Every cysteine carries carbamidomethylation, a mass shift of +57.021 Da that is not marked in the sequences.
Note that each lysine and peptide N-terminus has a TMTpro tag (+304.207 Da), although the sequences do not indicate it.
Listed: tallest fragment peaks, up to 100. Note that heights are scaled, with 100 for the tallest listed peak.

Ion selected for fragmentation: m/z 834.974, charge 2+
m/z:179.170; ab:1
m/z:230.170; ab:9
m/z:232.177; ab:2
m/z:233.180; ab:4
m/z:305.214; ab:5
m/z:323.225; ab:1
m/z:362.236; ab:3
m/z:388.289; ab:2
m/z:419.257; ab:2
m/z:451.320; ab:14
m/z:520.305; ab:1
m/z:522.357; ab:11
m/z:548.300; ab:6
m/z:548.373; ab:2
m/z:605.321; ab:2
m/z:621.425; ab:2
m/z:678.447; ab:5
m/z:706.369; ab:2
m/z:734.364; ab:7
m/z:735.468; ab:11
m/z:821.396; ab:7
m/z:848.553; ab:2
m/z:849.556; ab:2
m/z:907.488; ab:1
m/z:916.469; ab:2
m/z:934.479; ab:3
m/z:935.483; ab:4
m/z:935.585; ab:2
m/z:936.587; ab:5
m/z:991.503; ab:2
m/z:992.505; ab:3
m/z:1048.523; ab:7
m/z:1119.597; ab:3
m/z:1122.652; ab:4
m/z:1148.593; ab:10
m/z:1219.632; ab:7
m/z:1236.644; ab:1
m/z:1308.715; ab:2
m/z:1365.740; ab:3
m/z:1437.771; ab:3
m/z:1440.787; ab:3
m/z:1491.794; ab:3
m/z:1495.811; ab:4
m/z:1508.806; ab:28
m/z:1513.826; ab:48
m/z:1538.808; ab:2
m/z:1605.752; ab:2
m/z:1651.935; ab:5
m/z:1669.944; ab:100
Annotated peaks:
y1 451.320
y2 522.357
y3 621.425
y4 678.447
y5 735.468
y6 848.553
y7 935.585
b1 362.236
b2 419.257
b3 548.300
b4 605.321
b5 734.364
b6 821.396
b7 934.479
b8 991.503
b9 1048.523
b7-18 916.469
a3 520.305
a5 706.369
intact tag 305.214
Candidate sequences:
- GGEGESLGGVAK: 99%
Modifications: only the fixed ones
Molecular formula: C59[13C]14H123N15[15N]4O24
Theoretical neutral mass: 1667.9339 Da
Backbone bonds with an ion: 11 of 11
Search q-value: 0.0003
Protein: Synaptopodin 2-like protein (SYNPO2L, A0A9F2WL63)
Protein's organism: Python bivittatus
Observed mass: 1667.933 Da
Order taken from the database: none

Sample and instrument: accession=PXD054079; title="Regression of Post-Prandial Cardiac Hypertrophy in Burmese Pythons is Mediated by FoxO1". Organism: Python bivittatus. Protease for the digest: trypsin. The instrument used was Q Exactive HF-X. Where isotope peaks gave a fragment's charge, it was converted to its singly charged m/z.